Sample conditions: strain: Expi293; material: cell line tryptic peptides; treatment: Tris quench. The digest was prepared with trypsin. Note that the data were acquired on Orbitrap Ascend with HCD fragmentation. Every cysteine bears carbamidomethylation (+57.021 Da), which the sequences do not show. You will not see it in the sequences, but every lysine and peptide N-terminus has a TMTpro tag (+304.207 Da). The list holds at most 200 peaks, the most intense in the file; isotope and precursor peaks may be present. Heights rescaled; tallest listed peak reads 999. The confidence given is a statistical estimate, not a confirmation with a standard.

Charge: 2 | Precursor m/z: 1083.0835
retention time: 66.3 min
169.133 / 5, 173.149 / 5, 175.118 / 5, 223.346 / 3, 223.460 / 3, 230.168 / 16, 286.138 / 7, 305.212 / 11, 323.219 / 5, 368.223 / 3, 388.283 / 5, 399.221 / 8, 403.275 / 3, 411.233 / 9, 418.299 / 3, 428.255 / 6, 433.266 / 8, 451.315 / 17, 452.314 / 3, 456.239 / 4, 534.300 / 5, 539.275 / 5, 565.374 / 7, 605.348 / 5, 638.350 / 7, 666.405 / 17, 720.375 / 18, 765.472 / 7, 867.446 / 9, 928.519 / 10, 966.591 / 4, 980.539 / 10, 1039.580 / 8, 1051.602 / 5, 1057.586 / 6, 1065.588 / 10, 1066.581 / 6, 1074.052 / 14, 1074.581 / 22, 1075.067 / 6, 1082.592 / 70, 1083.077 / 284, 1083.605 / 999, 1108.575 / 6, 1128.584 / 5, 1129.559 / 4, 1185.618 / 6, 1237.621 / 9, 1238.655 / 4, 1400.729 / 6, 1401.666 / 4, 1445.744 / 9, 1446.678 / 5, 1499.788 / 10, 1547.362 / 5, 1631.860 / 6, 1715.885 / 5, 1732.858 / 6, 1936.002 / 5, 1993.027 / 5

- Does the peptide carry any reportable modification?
  No, none to report.

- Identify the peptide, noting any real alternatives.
  QTADFLQEYVTNK
Match probability: 0.99

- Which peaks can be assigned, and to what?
  - tag ion, 305.212
- b1, 433.266
- y1, 451.315
- y1 isotope, 452.314
- y2, 565.374
- b3, 605.348
- y3, 666.405
- b4, 720.375
- y4, 765.472
- b5, 867.446
- y5, 928.519
- b6, 980.539
- y6-18, 1039.580
- y6, 1057.586
- p-17^2, 1074.581
- p^2, 1083.077
- b7, 1108.575
- y7, 1185.618
- b8, 1237.621
- b9, 1400.729
- b10, 1499.788
- y11, 1631.860
- y12-17, 1715.885